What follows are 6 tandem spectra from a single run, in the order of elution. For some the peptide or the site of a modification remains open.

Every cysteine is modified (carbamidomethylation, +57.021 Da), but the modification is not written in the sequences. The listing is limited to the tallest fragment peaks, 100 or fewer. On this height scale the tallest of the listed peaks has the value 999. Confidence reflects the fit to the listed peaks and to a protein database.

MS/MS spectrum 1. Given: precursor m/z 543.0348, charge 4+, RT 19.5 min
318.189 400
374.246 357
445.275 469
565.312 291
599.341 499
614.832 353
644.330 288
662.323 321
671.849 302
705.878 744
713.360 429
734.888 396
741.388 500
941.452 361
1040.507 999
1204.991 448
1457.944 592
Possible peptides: unidentified

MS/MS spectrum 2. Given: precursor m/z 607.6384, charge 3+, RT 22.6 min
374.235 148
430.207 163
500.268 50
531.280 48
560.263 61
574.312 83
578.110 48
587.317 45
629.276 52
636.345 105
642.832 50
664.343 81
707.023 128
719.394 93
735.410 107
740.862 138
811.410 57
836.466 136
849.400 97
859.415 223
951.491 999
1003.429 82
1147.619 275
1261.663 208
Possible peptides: {"NQVAM[Oxidation]NPVN[Deamidated]TVFDAKR": "90%"}
Backbone bonds with an ion: 6 of 15 | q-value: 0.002
Ions assigned:
m/z 636.345: y5
m/z 735.410: y6
m/z 836.466: y7
m/z 951.491: y8
m/z 1147.619: y10
m/z 574.312: y10++
m/z 1261.663: y11

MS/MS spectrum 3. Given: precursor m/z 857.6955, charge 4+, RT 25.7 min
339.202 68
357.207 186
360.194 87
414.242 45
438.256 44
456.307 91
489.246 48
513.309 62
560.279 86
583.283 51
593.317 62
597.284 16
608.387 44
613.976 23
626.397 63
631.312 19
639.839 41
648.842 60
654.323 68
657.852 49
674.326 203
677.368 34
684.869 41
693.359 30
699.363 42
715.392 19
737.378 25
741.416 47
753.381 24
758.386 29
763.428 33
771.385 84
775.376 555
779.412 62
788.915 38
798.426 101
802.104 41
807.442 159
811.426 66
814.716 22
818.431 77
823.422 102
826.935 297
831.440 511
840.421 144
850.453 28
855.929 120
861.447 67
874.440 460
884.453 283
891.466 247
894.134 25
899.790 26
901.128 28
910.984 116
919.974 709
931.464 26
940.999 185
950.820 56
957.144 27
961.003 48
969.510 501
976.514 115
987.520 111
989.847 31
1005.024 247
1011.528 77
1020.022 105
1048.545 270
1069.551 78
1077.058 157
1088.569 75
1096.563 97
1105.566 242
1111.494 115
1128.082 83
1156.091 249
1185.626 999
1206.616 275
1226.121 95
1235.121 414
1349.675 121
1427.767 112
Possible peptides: {"NEKVVGIDLGTTNSAVAAMEGGKPTIVTNAEGQR": "90%"}
Backbone bonds with an ion: 10 of 33 | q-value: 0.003
Ions assigned:
m/z 360.194: y3
m/z 489.246: y4
m/z 560.279: y5
m/z 674.326: y6
m/z 775.376: y7
m/z 874.440: y8
m/z 987.520: y9
m/z 1088.569: y10
m/z 1185.626: y11
m/z 593.317: y11++
m/z 1427.767: y14
m/z 969.510: y9-H2O
m/z 648.842: y12-NH3++
m/z 677.368: y13-NH3++
m/z 826.935: b17-NH3++

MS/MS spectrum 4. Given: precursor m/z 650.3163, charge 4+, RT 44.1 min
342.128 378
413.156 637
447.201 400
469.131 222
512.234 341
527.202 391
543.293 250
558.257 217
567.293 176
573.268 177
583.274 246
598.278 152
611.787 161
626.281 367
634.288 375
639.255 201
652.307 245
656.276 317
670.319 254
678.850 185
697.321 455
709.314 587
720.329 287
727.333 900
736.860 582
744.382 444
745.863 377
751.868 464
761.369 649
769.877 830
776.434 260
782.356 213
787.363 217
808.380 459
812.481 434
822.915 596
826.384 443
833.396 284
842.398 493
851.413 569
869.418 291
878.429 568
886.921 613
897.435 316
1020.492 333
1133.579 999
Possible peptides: no confident match

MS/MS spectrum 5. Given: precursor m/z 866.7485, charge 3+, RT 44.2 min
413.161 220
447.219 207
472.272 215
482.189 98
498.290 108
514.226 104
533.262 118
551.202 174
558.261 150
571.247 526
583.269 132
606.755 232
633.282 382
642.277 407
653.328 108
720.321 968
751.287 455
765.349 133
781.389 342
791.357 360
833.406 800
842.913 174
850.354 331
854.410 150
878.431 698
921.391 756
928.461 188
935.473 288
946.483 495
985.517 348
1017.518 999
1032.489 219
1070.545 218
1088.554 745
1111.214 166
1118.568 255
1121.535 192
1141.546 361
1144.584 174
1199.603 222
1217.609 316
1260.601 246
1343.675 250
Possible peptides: {"SINPDEAVAYGAAVQAAILSGEGNEK with an aluminium ion in place of three protons (+23.958 Da); the site is not settled": "40%"}
Ions assigned:
m/z 447.219: y4
m/z 633.282: y6
m/z 720.321: y7
m/z 833.406: y8
m/z 946.483: y9
m/z 1017.518: y10
m/z 1088.554: y11
m/z 551.202: b5
m/z 751.287: b7
m/z 850.354: b8
m/z 921.391: b9
m/z 558.261: y5-H2O
m/z 928.461: y9-H2O
m/z 1070.545: y11-H2O
m/z 1199.603: y12-NH3

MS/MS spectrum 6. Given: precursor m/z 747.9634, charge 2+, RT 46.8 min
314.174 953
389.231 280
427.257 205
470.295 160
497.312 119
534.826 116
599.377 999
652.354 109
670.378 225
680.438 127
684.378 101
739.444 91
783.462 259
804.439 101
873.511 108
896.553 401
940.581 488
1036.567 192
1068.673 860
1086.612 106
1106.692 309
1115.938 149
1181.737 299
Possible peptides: {"[Formyl]-ITAIKDIIPILEK": "85%", "IT[Formyl]AIKDIIPILEK": "5%"}
Backbone bonds with an ion: 8 of 12 | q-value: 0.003
Ions assigned (first sequence):
m/z 599.377: y5
m/z 940.581: y8
m/z 1068.673: y9
m/z 534.826: y9++
m/z 1181.737: y10
m/z 314.174: b3
m/z 427.257: b4
m/z 670.378: b6
m/z 783.462: b7
m/z 896.553: b8
m/z 497.312: b9++
m/z 1106.692: b10
m/z 652.354: b6-H2O
m/z 739.444: prec-NH3++

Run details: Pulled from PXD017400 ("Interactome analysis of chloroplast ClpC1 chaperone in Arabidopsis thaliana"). Source species: Arabidopsis thaliana. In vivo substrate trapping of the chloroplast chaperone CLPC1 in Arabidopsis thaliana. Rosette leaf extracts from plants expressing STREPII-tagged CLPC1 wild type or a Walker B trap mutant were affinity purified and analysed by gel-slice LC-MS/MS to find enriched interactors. The sample: material: rosette leaf, StrepTactin affinity eluate. enzyme=trypsin. The mass spectrometer was Q Exactive.